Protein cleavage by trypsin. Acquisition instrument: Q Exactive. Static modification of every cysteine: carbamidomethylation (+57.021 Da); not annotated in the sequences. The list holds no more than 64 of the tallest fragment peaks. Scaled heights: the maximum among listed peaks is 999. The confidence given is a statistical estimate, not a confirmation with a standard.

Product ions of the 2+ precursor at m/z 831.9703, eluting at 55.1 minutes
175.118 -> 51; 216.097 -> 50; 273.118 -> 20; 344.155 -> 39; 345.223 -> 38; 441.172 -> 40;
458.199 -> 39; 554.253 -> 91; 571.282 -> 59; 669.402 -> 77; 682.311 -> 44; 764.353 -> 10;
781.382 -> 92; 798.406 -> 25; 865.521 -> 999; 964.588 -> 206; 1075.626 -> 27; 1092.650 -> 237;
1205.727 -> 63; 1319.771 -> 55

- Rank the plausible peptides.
    NTGANIQVPVGPAVLGR (very high)

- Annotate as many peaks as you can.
  175.12 y1 | 216.10 b2 | 273.12 b3 | 344.16 b4 | 345.22 y3 | 441.17 b5-NH3 | 458.20 b5 | 554.25 b6-NH3 | 571.28 b6 | 669.40 y7 | 682.31 b7-NH3 | 781.38 b8-NH3 | 798.41 b8 | 865.52 y9 | 964.59 y10 | 1075.63 y11-NH3 | 1092.65 y11 | 1205.73 y12 | 1319.77 y13